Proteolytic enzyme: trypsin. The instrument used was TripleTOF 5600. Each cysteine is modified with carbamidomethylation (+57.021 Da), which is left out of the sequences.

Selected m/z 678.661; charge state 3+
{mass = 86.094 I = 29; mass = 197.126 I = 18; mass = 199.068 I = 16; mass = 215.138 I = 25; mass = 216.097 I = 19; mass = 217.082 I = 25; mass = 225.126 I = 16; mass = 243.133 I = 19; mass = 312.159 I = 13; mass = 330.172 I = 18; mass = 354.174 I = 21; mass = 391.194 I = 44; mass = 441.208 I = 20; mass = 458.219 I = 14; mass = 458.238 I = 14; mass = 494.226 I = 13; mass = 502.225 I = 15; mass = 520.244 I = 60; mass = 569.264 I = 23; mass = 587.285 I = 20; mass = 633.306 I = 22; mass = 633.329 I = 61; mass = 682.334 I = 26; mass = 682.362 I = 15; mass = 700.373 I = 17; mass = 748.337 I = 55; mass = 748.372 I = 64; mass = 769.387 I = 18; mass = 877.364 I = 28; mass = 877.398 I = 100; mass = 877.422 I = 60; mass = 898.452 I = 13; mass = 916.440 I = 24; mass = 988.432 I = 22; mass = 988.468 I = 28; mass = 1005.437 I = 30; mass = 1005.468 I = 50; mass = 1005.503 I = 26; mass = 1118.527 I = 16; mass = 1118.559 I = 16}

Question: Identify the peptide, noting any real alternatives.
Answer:
1. ELESQISELQEDLESER (prob. 99%)

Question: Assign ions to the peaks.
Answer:
877.40: y7
633.33: y5
520.24: y4
748.34: y6
391.19: y3
1005.44: y8
86.09: L/I immonium
682.33: b6-H2O
215.14: a2
217.08: internal-ES
916.44: b8
569.26: b5-H2O
988.43: y8-NH3
216.10: internal-SQ
243.13: b2
769.39: b7-H2O
1118.53: y9
225.13: b2-H2O
502.23: y4-H2O
494.23: y8-H2O^2